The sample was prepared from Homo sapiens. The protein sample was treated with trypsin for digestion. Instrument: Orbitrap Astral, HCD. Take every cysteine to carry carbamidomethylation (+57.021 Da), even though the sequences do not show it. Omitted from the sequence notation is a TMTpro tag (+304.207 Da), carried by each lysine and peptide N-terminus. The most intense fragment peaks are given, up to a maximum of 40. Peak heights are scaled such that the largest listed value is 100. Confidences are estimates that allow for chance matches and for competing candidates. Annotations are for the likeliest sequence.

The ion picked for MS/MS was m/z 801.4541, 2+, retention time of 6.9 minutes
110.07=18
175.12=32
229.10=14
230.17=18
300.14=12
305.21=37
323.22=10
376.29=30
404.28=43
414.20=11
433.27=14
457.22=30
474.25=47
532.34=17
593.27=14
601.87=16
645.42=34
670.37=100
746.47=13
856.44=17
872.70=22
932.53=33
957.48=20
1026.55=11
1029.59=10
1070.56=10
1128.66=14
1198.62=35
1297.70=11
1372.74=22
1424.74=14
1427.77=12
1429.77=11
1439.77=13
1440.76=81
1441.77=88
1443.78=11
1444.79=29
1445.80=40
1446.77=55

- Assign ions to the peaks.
  y1 at 175.12; int(PM) at 229.10; int(PMA) at 300.14; cleaved tag at 305.21; a1 at 376.29; b1 at 404.28; y4-NH3 at 457.22; y4 at 474.25; b2 at 532.34; b3 at 645.42; y6 at 670.37; b4 at 746.47; y8 at 856.44; b6 at 932.53; y9 at 957.48; b7 at 1029.59; y10 at 1070.56; b8 at 1128.66; y11 at 1198.62; b11 at 1427.77

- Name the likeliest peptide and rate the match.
  VQLTGEPVPMAR - 99%